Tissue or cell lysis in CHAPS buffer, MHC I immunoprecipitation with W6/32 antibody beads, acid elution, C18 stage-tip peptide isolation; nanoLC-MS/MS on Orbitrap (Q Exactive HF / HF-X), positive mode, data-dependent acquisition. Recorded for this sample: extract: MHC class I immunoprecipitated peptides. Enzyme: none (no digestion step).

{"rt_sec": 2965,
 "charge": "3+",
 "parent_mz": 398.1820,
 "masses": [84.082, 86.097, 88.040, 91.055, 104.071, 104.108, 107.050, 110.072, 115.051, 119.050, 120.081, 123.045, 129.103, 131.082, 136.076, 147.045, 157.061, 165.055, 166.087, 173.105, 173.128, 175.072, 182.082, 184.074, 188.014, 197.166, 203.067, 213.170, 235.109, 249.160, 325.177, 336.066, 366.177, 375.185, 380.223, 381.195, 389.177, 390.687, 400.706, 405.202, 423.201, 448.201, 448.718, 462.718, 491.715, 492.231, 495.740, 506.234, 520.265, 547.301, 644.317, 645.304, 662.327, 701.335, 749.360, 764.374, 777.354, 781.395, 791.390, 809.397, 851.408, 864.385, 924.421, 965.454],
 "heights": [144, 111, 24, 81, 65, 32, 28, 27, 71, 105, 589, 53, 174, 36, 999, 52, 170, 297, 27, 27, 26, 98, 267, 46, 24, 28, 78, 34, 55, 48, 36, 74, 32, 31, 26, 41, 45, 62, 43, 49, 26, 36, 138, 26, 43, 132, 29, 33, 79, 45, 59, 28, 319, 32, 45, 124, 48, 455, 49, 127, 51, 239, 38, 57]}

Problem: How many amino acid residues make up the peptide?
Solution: Number of residues: 9.

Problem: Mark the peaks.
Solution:
  182.082 y1
  495.740 y7++
  203.067 b2
  506.234 b4
  749.360 b6
  375.185 b6++
  864.385 b7
  366.177 b6-H2O++
  175.072 a2
  547.301 internal DFRK
  84.082 immonium K-NH3
  88.040 immonium D
  120.081 immonium F
  136.076 immonium Y

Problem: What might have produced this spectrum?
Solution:
* SDFRKDDFY (98%)

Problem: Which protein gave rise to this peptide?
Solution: Vezatin (VEZT, Q9HBM0), residues 554 to 562.

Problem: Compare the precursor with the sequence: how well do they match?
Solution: The computed m/z is 398.1805; the error is therefore +3.8 ppm.

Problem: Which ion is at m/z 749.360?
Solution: m/z 749.360 corresponds to b6, i.e. the first 6 residues (SDFRKD), charge 1+.

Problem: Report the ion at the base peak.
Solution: The annotation at m/z 136.076 is immonium Y, which stands for the immonium ion of tyrosine.